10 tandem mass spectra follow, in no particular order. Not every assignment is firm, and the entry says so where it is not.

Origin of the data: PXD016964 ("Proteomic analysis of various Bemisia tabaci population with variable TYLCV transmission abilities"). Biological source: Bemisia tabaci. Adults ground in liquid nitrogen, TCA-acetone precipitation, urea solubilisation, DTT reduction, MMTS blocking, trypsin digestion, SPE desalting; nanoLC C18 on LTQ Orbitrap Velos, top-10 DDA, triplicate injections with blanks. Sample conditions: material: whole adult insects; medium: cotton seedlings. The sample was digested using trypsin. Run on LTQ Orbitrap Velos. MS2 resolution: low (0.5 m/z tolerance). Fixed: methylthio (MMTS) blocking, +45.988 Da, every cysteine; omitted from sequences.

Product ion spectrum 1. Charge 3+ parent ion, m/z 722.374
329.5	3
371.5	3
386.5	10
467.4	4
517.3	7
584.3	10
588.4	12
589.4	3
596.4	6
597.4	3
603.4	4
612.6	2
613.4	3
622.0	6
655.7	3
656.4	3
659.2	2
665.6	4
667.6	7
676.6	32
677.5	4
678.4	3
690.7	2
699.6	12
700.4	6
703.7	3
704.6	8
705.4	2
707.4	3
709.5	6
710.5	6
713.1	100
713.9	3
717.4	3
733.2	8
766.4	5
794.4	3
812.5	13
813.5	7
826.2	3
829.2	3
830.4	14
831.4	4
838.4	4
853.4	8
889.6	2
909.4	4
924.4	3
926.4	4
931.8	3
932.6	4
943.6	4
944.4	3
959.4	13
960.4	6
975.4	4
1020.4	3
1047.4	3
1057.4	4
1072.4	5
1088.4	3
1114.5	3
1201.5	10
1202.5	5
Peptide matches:
1. SKSPIWIPN[Deamidated]ESASYSEVLR via the M+1 peak (60%)
2. SKSPIWIPNESASYSEVLR via the M+2 peak (25%)
The 1 Da shift has two readings: isotope or deamidation.
Protein match: Calponin-homology (CH) domain-containing protein (BEMITA_LOCUS11380, A0A9P0CGX5)
Species: Bemisia tabaci
Assigned peaks under the best match:
603.4 → y5
656.4 → b12²⁺
676.6 → y12²⁺
699.6 → b6
700.4 → b6+i
766.4 → y6
812.5 → b7
813.5 → b7+i
853.4 → y7
889.6 → b16²⁺
909.4 → b8
924.4 → y8

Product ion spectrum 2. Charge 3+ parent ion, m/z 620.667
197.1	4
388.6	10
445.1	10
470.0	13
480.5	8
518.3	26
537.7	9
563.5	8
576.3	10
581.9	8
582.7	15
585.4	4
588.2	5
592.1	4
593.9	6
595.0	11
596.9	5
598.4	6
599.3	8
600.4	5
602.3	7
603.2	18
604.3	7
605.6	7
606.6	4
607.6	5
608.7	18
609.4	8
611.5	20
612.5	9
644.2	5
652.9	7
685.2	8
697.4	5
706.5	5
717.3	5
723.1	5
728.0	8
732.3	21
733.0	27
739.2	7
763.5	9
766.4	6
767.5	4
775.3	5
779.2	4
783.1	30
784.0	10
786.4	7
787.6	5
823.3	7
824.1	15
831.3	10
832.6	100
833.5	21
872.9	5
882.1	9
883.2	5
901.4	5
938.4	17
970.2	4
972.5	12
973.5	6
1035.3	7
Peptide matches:
1. PVVTPSGHLADTPEVAAAK (99%)
Matched intensity: 35%
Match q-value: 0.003
Protein match: Cuticle protein (BEMITA_LOCUS7661, A0A9P0ACN5)
Species: Bemisia tabaci
Cleavage: one end was not made by the enzyme
Assigned peaks:
197.1 → b2
388.6 → b8²⁺
445.1 → b9²⁺
480.5 → b10²⁺
537.7 → b11²⁺
685.2 → y7
732.3 → y15²⁺
775.3 → b8
783.1 → y16²⁺
832.6 → y17²⁺
882.1 → y18²⁺
901.4 → y9
972.5 → y10
973.5 → y10+i

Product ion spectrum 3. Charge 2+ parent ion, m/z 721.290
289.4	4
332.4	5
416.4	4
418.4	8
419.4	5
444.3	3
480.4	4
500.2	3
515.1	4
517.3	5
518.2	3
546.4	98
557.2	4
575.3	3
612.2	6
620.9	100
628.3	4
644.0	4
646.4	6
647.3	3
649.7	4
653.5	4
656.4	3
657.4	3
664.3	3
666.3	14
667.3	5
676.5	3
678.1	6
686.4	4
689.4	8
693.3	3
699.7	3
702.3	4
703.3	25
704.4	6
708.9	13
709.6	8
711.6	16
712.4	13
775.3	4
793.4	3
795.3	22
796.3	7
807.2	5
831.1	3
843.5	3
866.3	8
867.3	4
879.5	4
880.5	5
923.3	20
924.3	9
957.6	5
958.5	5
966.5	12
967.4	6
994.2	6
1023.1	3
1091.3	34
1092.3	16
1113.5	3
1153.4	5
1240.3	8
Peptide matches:
1. ISCPAGAECVENR via the M+1 peak (99%)
Matched intensity: 62%
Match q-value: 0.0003
Protein match: Nidogen (BEMITA_LOCUS7018, A0A9P0ABW9)
Species: Bemisia tabaci
Assigned peaks:
418.4 → y3
517.3 → y4
546.4 → y10²⁺
557.2 → b6-H2O
575.3 → b6
620.9 → y11²⁺
628.3 → b7-H2O
646.4 → b7
666.3 → y5
667.3 → y5+i
711.6 → p-H2O²⁺
775.3 → b8
795.3 → y6
796.3 → y6+i
866.3 → y7
867.3 → y7+i
923.3 → y8
1091.3 → y10
1092.3 → y10+i
1240.3 → y11

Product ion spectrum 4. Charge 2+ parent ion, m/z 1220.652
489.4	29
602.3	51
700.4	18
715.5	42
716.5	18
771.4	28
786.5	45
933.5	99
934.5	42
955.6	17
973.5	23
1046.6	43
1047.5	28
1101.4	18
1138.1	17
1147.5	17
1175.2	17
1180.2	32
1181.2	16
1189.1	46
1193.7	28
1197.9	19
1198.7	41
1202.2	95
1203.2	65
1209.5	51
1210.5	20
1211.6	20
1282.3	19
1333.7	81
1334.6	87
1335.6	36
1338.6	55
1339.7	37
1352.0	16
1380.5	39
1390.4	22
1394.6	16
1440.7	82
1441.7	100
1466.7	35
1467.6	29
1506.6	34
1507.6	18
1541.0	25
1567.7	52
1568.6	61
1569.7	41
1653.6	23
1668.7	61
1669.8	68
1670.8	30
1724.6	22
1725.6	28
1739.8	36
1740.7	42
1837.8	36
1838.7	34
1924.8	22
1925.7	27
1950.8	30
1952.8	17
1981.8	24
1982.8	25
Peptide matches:
1. TKDLGGQATTQEYIFAIISNLR via the M+1 peak (99%)
Matched intensity: 57%
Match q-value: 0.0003
Protein match: Isocitrate dehydrogenase [NAD] subunit, mitochondrial (BEMITA_LOCUS2042, A0A9P0A3A9)
Species: Bemisia tabaci
Assigned peaks:
489.4 → y4
602.3 → y5
700.4 → b7
715.5 → y6
716.5 → y6+i
771.4 → b8
786.5 → y7
933.5 → y8
934.5 → y8+i
955.6 → b10-H2O
973.5 → b10
1046.6 → y9
1047.5 → y9+i
1101.4 → b11
1209.5 → y10
1210.5 → y10+i
1338.6 → y11
1339.7 → y11+i
1466.7 → y12
1467.6 → y12+i
1506.6 → b14
1507.6 → b14+i
1567.7 → y13
1568.6 → y13+i
1653.6 → b15
1668.7 → y14
1669.8 → y14+i
1724.6 → b16
1725.6 → b16+i
1739.8 → y15
1740.7 → y15+i
1837.8 → b17
1838.7 → b17+i
1924.8 → y17
1925.7 → y17+i
1950.8 → b18
1981.8 → y18
1982.8 → y18+i

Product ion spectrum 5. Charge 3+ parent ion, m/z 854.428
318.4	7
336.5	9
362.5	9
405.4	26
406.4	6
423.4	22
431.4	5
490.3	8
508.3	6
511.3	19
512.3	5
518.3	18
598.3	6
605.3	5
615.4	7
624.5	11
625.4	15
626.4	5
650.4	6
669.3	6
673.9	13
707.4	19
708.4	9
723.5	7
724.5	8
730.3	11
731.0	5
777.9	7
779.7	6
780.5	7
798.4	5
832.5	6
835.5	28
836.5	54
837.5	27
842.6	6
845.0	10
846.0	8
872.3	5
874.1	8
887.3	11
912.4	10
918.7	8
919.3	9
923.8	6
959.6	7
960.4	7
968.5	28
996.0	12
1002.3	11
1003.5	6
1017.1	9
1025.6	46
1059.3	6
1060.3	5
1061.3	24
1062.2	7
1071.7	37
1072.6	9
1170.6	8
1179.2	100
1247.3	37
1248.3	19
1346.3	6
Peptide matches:
1. AANLYHSDPEAEFLDYVNPPIGK via the M+1 peak (90%)
Matched intensity: 36%
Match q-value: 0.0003
Assigned peaks:
511.3 → y5
512.3 → y5+i
625.4 → y6
626.4 → y6+i
707.4 → y7-NH3
708.4 → y7-NH3+i
724.5 → y7
779.7 → b14²⁺
845.0 → y15²⁺
872.3 → b8
887.3 → y8
919.3 → b16²⁺
968.5 → b17²⁺
1002.3 → y9
1003.5 → y9+i
1025.6 → b18²⁺
1179.2 → b21²⁺

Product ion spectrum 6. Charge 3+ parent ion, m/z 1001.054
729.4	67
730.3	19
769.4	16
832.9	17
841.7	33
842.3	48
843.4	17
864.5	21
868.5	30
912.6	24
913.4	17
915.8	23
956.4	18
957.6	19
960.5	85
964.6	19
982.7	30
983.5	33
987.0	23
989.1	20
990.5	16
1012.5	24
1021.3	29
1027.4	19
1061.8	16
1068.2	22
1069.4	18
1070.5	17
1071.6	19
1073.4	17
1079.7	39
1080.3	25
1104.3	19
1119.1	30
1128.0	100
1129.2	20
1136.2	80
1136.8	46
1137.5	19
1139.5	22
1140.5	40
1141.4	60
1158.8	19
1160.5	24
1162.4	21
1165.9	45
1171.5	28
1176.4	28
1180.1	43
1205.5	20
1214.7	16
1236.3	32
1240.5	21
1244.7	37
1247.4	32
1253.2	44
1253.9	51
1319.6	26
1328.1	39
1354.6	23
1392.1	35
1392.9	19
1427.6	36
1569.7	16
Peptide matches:
1. CLYGPDHWCASTANAAACNAISFCQAK via the M+1 peak (85%)
Matched intensity: 34%
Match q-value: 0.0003
Protein match: Saposin (BEMITA_LOCUS640, A0A9N9ZZJ1)
Species: Bemisia tabaci
Assigned peaks:
729.4 → y6
730.3 → y6+i
769.4 → y21³⁺
832.9 → b15-H2O²⁺
841.7 → b15²⁺
842.3 → y7
843.4 → y7+i
868.5 → b16-H2O²⁺
1027.4 → y9
1079.7 → b20²⁺
1136.2 → b21²⁺
1176.4 → y10
1180.1 → b22²⁺
1247.4 → y11
1253.9 → b23²⁺
1328.1 → b24²⁺
1392.1 → b25²⁺
1427.6 → b26²⁺

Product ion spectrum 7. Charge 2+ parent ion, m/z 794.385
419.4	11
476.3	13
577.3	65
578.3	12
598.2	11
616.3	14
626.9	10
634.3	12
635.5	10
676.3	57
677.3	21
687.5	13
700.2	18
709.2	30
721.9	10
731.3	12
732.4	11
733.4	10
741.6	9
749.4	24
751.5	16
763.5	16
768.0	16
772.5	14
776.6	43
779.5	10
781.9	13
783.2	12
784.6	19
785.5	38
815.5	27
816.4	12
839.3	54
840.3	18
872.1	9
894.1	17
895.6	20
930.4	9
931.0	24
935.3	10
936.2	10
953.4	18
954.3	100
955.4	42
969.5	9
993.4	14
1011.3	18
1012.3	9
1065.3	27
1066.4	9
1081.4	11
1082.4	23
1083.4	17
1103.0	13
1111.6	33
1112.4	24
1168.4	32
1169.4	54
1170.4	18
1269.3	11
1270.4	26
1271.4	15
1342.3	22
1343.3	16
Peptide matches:
1. LGFTSQN[Deamidated]YVTDDVK (95%)
Matched intensity: 56%
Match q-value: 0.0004
Protein match: Myosin tail domain-containing protein (BEMITA_LOCUS10627, A0A9P0ADE7)
Species: Bemisia tabaci
Assigned peaks:
476.3 → y4
577.3 → y5
578.3 → y5+i
616.3 → b6-H2O
634.3 → b6
676.3 → y6
677.3 → y6+i
731.3 → b7-H2O
749.4 → b7
785.5 → p-H2O²⁺
839.3 → y7
840.3 → y7+i
954.3 → y8
955.4 → y8+i
993.4 → b9-H2O
1011.3 → b9
1012.3 → b9+i
1065.3 → y9-NH3
1066.4 → y9-NH3+i
1082.4 → y9
1083.4 → y9+i
1169.4 → y10
1170.4 → y10+i
1270.4 → y11
1271.4 → y11+i
1342.3 → b12
1343.3 → b12+i

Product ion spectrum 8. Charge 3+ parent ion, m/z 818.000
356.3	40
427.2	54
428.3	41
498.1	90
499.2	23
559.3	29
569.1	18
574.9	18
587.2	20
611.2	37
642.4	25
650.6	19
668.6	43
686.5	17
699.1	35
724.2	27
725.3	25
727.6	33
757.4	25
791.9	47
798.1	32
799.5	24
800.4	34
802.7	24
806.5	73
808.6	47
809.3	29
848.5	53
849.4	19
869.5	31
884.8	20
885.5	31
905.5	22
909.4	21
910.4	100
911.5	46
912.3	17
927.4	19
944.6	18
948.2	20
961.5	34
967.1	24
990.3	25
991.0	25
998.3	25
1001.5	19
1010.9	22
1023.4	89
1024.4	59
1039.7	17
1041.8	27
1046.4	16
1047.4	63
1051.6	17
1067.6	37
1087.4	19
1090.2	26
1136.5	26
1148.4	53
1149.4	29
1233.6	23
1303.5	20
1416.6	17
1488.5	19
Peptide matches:
1. YGGPPPNWEGPPPGN[Deamidated]GCEVFCGK (80%)
Assigned peaks:
569.1 → b6
650.6 → y12²⁺
699.1 → y13²⁺
727.6 → y14²⁺
869.5 → b8
885.5 → y16²⁺
927.4 → b18²⁺
991.0 → y18²⁺
998.3 → b9
1039.7 → y19²⁺

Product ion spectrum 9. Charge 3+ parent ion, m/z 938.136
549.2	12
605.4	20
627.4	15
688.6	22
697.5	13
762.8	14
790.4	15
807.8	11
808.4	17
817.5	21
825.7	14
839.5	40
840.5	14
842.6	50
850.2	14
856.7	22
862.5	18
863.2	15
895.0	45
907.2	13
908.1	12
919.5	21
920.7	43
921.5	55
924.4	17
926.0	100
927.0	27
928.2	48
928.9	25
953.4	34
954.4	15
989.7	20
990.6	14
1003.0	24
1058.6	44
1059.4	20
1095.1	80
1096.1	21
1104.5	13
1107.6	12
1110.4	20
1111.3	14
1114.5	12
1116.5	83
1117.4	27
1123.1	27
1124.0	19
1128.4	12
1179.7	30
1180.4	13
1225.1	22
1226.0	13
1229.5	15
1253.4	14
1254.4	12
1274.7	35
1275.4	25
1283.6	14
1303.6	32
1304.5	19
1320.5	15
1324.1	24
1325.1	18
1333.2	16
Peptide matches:
1. EPQVLEHHSAPSVFHYYGQPYVVK via the M+1 peak (90%)
Matched intensity: 45%
Protein match: Cuticular protein (BEMITA_LOCUS8141, A0A9P0F2L7)
Species: Bemisia tabaci
Assigned peaks:
549.2 → b5-H2O
605.4 → y5
627.4 → y10²⁺
790.4 → y7
839.5 → b15-H2O²⁺
842.6 → y14²⁺
895.0 → y23³⁺
921.5 → y16²⁺
953.4 → y8
954.4 → y8+i
1058.6 → y18²⁺
1095.1 → b19-H2O²⁺
1110.4 → b10-H2O
1111.3 → b10-H2O+i
1116.5 → y9
1117.4 → y9+i
1123.1 → y19²⁺
1128.4 → b10
1179.7 → y20²⁺
1253.4 → y10
1254.4 → y10+i
1274.7 → b22-H2O²⁺
1283.6 → b22²⁺

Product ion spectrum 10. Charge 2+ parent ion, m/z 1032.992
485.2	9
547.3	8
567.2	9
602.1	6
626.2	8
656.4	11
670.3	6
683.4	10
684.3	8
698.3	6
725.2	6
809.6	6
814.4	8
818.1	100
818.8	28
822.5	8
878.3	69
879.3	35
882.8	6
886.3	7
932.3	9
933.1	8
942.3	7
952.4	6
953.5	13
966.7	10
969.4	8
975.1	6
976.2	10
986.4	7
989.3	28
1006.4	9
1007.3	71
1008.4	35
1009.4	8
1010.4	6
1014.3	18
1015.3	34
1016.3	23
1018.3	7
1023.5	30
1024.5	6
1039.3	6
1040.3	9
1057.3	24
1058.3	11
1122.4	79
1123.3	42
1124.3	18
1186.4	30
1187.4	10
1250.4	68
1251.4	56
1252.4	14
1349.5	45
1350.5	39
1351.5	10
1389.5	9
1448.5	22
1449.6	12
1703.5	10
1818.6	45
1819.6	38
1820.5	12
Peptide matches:
1. ISNDGEVVKDEPYAWDAR via the M+1 peak (99%)
Matched intensity: 73%
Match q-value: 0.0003
Protein match: Micrococcal nuclease (BEMITA_LOCUS5712, A0A9P0A7Z3)
Species: Bemisia tabaci
Assigned peaks:
547.3 → y4
626.2 → y10²⁺
698.3 → b7-NH3
725.2 → y12²⁺
814.4 → b8
818.1 → y14²⁺
878.3 → y7
879.3 → y7+i
932.3 → y16²⁺
942.3 → b9
989.3 → y8-H2O
1007.3 → y8
1008.4 → y8+i
1023.5 → p-H2O²⁺
1039.3 → b10-H2O
1040.3 → b10-NH3
1057.3 → b10
1058.3 → b10+i
1122.4 → y9
1123.3 → y9+i
1186.4 → b11
1187.4 → b11+i
1250.4 → y10
1251.4 → y10+i
1349.5 → y11
1350.5 → y11+i
1448.5 → y12
1449.6 → y12+i
1703.5 → b15
1818.6 → b16
1819.6 → b16+i